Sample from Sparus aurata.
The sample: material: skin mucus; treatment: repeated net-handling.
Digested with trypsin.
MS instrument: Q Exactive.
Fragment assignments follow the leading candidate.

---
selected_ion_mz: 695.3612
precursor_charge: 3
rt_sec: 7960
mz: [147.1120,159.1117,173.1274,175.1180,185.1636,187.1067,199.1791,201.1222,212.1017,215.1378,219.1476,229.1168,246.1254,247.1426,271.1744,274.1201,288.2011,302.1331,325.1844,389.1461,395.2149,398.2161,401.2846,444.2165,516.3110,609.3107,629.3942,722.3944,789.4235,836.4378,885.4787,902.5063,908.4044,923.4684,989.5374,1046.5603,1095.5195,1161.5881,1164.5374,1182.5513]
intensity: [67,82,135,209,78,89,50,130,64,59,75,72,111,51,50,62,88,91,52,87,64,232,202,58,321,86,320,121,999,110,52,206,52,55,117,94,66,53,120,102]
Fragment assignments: 175.12 = y1 +R | 288.20 = y2 +L | 401.28 = y3 +I | 516.31 = y4 +D | 629.39 = y5 +L | 789.42 = y6 +C(+57.02) | 395.21 = y6++ | 902.51 = y7 +I | 989.54 = y8 +S | 1046.56 = y9 +G | 1161.59 = y10 +N(+0.98) | 398.22 = b3 +IFH | 609.31 = b5 +PN | 722.39 = b6 +I | 836.44 = b7 +N | 923.47 = b8 +S | 1095.52 = b10 +N(+0.98)G | 1182.55 = b11 +S | 271.17 = y2-NH3 | 885.48 = y7-NH3 | 1164.54 = b11-H2O | 173.13 = int(SI-CO) | 201.12 = int(SI) | 212.10 = int(PN) | 229.12 = int(LD) | 246.13 = int(IC(+57.02)-CO) | 274.12 = int(IC(+57.02)) | 325.18 = int(PNI) | 389.15 = int(C(+57.02)LD)
Possible identities:
* IFHPNINSN(+0.98)GSIC(+57.02)LDILR, very high
Modified residues: deamidation on N9 and carbamidomethylation on C13
Explained intensity: 85%
Cleavages seen: 14 of 17
Protein's organism: Sparus aurata